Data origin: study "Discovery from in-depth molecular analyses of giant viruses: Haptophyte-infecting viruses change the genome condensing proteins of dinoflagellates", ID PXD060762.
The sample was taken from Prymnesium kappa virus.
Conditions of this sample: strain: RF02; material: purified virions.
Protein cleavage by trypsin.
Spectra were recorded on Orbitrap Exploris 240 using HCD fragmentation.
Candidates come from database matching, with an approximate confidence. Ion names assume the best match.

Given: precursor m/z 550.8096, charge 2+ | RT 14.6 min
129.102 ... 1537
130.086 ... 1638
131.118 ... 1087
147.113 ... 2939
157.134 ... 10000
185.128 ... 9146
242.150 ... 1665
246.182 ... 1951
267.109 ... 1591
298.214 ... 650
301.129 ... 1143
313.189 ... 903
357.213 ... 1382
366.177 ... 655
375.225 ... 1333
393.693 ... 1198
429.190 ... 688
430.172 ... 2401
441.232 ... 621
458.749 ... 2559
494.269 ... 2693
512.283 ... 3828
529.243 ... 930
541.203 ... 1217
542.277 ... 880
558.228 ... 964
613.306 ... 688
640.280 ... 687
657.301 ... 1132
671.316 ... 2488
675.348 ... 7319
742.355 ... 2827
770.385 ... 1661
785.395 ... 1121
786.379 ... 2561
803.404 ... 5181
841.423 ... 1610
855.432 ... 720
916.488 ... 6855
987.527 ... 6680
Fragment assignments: 147.113 -> y1 +K, 246.182 -> y2 +V, 375.225 -> y3 +E, 512.283 -> y4 +H, 675.348 -> y5 +Y, 803.404 -> y6 +Q, 916.488 -> y7 +L, 458.749 -> y7++, 987.527 -> y8 +A, 494.269 -> y8++, 185.128 -> b2 +IA, 298.214 -> b3 +L, 855.432 -> b7, 129.102 -> y1-H2O, 130.086 -> y1-NH3, 357.213 -> y3-H2O, 785.395 -> y6-H2O, 786.379 -> y6-NH3, 393.693 -> y6-NH3++, 157.134 -> a2, 242.150 -> int(LQ), 267.109 -> int(HE), 301.129 -> int(YH), 313.189 -> int(ALQ), 366.177 -> int(HEV), 429.190 -> int(QYH), 430.172 -> int(YHE), 529.243 -> int(YHEV), 542.277 -> int(LQYH), 558.228 -> int(QYHE)
Sequence: IALQYHEVK
Conf.: 99%
Alternative assignments: none found
Modifications: none
Monoisotopic mass: 1099.6026 Da
Precursor mass error: +1.9 ppm
Cleavages seen: 8 of 8
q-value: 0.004
From protein: Major capsid protein (MCP, A0A059V7K8)
Location: 91-99
Precursor neutral mass: 1099.605 Da
Cleavage: one end was not made by the enzyme
Order taken from the database: none